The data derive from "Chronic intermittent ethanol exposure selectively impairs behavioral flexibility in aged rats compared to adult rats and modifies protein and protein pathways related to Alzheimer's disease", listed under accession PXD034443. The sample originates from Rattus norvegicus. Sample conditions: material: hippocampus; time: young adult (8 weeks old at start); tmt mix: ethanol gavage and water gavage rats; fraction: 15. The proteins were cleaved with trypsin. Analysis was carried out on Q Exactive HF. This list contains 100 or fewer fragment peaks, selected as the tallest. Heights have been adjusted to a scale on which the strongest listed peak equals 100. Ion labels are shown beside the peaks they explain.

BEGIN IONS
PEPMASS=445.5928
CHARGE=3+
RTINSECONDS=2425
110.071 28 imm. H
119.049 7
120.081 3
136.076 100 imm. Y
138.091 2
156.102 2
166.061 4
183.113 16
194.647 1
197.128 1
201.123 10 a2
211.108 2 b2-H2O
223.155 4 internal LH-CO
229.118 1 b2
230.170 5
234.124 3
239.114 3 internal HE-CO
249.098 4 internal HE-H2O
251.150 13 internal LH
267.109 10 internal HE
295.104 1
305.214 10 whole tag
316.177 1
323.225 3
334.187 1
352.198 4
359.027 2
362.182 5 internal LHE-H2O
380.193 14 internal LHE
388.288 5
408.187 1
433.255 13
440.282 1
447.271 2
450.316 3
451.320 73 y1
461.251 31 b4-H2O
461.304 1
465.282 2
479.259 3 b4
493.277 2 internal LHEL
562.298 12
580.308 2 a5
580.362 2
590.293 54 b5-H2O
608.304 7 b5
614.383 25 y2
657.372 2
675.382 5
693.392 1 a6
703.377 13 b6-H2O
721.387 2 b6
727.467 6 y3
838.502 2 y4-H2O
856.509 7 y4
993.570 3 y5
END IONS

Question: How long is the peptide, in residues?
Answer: Its length is 8 residues.

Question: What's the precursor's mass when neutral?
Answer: 1333.757 Da, the result of (m/z minus 1.00728) times 3.

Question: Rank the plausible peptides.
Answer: EVLHELYK(+304.21) [0.99]

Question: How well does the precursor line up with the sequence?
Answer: The error is -0.1 ppm relative to the theoretical m/z of 445.5928.

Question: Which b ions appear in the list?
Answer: b2, b4, b5 and b6.